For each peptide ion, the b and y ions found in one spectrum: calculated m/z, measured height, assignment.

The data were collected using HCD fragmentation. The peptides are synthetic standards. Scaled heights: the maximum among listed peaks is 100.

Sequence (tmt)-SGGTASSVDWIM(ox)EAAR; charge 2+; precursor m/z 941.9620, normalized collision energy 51
-----
175.119 Th / 100 y1
246.156 Th / 19 y2
317.193 Th / 71 y3
374.224 Th / 25 b2
431.245 Th / 34 b3
446.236 Th / 19 y4
532.293 Th / 70 b4
603.330 Th / 50 b5
690.362 Th / 58 b6
777.394 Th / 46 b7
876.462 Th / 10 b8
991.489 Th / 89 b9
-----

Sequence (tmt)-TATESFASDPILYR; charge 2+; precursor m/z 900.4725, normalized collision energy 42
-----
175.119 Th / 72 y1
331.218 Th / 42 b1
338.182 Th / 15 y2
402.255 Th / 24 b2
451.266 Th / 7 y3
503.303 Th / 13 b3
564.350 Th / 1 y4
632.345 Th / 16 b4
661.403 Th / 100 y5
719.377 Th / 15 b5
866.446 Th / 7 b6
937.483 Th / 4 b7
1024.515 Th / 2 b8
1139.542 Th / 9 b9
-----

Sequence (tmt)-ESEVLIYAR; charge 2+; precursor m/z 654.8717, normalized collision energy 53
-----
175.119 Th / 48 y1
246.156 Th / 7 y2
359.213 Th / 21 b1
409.219 Th / 5 y3
446.245 Th / 19 b2
522.303 Th / 3 y4
575.287 Th / 100 b3
635.388 Th / 2 y5
674.356 Th / 41 b4
734.456 Th / 2 y6
787.440 Th / 11 b5
950.531 Th / 2 y8
-----

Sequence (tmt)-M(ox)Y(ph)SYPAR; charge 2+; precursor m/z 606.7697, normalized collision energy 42
-----
175.119 Th / 100 y1
246.156 Th / 7 y2
343.209 Th / 39 y3
377.206 Th / 3 b1
506.272 Th / 13 y4
593.304 Th / 9 y5
620.235 Th / 2 b2
707.267 Th / 5 b3
836.334 Th / 13 y6
870.331 Th / 4 b4
-----

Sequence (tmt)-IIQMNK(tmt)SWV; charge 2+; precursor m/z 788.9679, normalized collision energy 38
-----
343.254 Th / 100 b1
456.338 Th / 48 b2
584.397 Th / 42 b3
593.873 Th / 28 b6^2
637.389 Th / 35 b7^2
715.437 Th / 19 b4
730.428 Th / 19 b8^2
748.456 Th / 15 y4
829.480 Th / 14 b5
862.498 Th / 21 y5
993.539 Th / 22 y6
1121.598 Th / 24 y7
1234.682 Th / 30 y8
-----

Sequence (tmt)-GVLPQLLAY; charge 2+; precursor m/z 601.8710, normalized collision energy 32
-----
182.081 Th / 6 y1
253.118 Th / 7 y2
386.260 Th / 3 b2
499.344 Th / 37 b3
596.397 Th / 1 b4
724.456 Th / 100 b5
837.540 Th / 48 b6
950.624 Th / 7 b7
1021.661 Th / 2 b8
-----

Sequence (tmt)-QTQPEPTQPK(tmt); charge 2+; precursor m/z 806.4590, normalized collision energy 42
-----
358.229 Th / 46 b1
376.276 Th / 15 y1
459.276 Th / 33 b2
473.328 Th / 100 y2
587.335 Th / 48 b3
601.387 Th / 6 y3
799.488 Th / 27 y5
813.430 Th / 20 b5
1011.531 Th / 4 b7
1025.583 Th / 10 y7
-----

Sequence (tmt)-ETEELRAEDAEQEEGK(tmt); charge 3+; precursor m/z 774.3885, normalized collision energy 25
-----
359.213 Th / 5 b1
376.276 Th / 2 y1
410.224 Th / 2 y5^2
433.297 Th / 14 y2
460.260 Th / 1 b2
494.269 Th / 5 b6^2
529.788 Th / 1 b7^2
562.340 Th / 12 y3
589.303 Th / 5 b3
594.309 Th / 12 b8^2
651.822 Th / 100 b9^2
687.341 Th / 3 b10^2
691.382 Th / 7 y4
718.346 Th / 29 b4
745.868 Th / 2 y11^2
751.862 Th / 22 b11^2
802.410 Th / 55 y12^2
815.892 Th / 6 b12^2
819.441 Th / 10 y5
831.430 Th / 2 b5
866.931 Th / 8 y13^2
880.413 Th / 13 b13^2
931.452 Th / 2 y14^2
944.934 Th / 14 b14^2
948.484 Th / 3 y6
973.445 Th / 1 b15^2
981.976 Th / 7 y15^2
1019.521 Th / 37 y7
1134.548 Th / 4 y8
1334.627 Th / 1 y10
-----

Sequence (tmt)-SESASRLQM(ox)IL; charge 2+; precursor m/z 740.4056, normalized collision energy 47
-----
132.102 Th / 12 y1
245.186 Th / 9 y2
317.202 Th / 38 b1
424.227 Th / 68 b6^2
446.245 Th / 56 b2
480.769 Th / 9 b7^2
533.277 Th / 65 b3
544.799 Th / 27 b8^2
604.314 Th / 100 b4
691.346 Th / 42 b5
960.531 Th / 8 b7
-----

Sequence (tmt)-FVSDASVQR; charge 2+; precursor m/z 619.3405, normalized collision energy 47
-----
175.119 Th / 100 y1
303.178 Th / 12 y2
377.239 Th / 49 b1
402.246 Th / 5 y3
476.307 Th / 17 b2
489.278 Th / 4 y4
560.315 Th / 45 y5
563.339 Th / 8 b3
675.342 Th / 2 y6
678.366 Th / 51 b4
749.403 Th / 18 b5
762.374 Th / 5 y7
836.435 Th / 12 b6
861.442 Th / 4 y8
-----

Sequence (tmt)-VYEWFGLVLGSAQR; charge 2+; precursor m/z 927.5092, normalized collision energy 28
-----
175.119 Th / 30 y1
329.239 Th / 100 b1
461.247 Th / 10 y4
492.302 Th / 34 b2
518.268 Th / 29 y5
621.345 Th / 78 b3
631.352 Th / 21 y6
730.421 Th / 13 y7
807.424 Th / 35 b4
900.526 Th / 49 y9
954.492 Th / 29 b5
1047.595 Th / 34 y10
1124.598 Th / 17 b7
1223.666 Th / 14 b8
1233.674 Th / 29 y11
1336.750 Th / 13 b9
1362.716 Th / 14 y12
1525.780 Th / 15 y13
-----

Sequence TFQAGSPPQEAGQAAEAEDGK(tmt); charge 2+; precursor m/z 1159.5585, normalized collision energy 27
-----
377.182 Th / 2 b3
433.297 Th / 5 y2
448.219 Th / 2 b4
548.324 Th / 2 y3
592.273 Th / 4 b6
677.367 Th / 2 y4
748.404 Th / 4 y5
815.400 Th / 3 y14^2
863.926 Th / 100 y15^2
877.446 Th / 3 y6
907.442 Th / 5 y16^2
914.437 Th / 1 b9
935.953 Th / 4 y17^2
948.484 Th / 5 y7
971.471 Th / 4 y18^2
1019.521 Th / 4 y8
1035.500 Th / 3 y19^2
1043.479 Th / 1 b10
1114.516 Th / 1 b11
1147.579 Th / 1 y9
1204.601 Th / 5 y10
1275.638 Th / 5 y11
1404.680 Th / 2 y12
1726.844 Th / 4 y15
-----

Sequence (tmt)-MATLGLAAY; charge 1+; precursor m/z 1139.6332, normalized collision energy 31
-----
253.118 Th / 1 y2
361.211 Th / 21 b1
432.248 Th / 30 b2
533.295 Th / 59 b3
646.380 Th / 42 b4
703.401 Th / 100 b5
816.485 Th / 81 b6
887.522 Th / 77 b7
958.559 Th / 37 b8
-----

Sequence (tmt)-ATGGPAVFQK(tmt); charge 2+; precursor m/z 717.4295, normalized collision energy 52
-----
301.207 Th / 100 b1
376.276 Th / 33 y1
402.255 Th / 37 b2
459.276 Th / 39 b3
504.334 Th / 11 y2
516.298 Th / 82 b4
613.351 Th / 14 b5
651.403 Th / 9 y3
684.388 Th / 31 b6
750.471 Th / 2 y4
783.456 Th / 4 b7
-----